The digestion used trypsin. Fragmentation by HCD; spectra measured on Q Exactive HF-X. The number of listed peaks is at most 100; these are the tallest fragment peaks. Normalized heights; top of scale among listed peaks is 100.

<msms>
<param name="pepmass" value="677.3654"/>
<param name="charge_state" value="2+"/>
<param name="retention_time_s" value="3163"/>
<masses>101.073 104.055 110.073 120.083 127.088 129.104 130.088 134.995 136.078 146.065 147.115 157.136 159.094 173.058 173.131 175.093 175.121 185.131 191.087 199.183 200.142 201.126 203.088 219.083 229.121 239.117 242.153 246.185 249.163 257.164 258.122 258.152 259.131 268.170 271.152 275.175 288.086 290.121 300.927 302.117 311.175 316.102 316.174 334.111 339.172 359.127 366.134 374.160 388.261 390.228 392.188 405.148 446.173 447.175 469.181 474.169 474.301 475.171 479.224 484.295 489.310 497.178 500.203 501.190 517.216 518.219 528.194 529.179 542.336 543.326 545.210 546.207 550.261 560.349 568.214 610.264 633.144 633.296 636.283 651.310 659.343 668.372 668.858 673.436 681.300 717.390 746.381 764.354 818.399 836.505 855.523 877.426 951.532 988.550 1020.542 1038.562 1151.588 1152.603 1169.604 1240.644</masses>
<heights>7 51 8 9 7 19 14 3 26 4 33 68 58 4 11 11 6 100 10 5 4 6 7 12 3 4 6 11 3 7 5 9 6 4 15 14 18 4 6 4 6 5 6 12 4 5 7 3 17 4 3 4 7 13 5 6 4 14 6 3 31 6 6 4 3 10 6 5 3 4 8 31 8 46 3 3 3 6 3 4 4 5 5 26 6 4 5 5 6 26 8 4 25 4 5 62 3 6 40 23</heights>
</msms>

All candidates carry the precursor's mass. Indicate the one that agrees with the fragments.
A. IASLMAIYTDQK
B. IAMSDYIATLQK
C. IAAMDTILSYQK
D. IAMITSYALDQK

IAMSDYIATLQK, option B. Matched fragment ions of the b and y series: 5 for A, 13 for B, 5 for C and 7 for D.

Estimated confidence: confident
Assigned peaks:
mz,ion
101.073,immonium Q
104.055,immonium M
129.104,y(1)-H2O
130.088,y(1)-NH3
136.078,immonium Y
147.115,y(1)
157.136,a(2)
175.093,internal AM-CO
185.131,b(2)
191.087,internal MS-CO
203.088,internal AM
219.083,internal MS
242.153,internal LQ
257.164,y(2)-H2O
275.175,y(2)
290.121,internal AMS
316.102,internal MSD-H2O
316.174,b(3)
334.111,internal MSD
366.134,internal SDY
388.261,y(3)
392.188,internal DYI
405.148,internal AMSD
479.224,internal SDYI
489.310,y(4)
497.178,internal MSDY
542.336,y(5)-H2O
543.326,y(5)-NH3
560.349,y(5)
668.858,p-NH3^2
673.436,y(6)
681.300,b(6)
836.505,y(7)
951.532,y(8)
1020.542,y(9)-H2O
1038.562,y(9)
1151.588,y(10)-H2O
1169.604,y(10)
1240.644,y(11)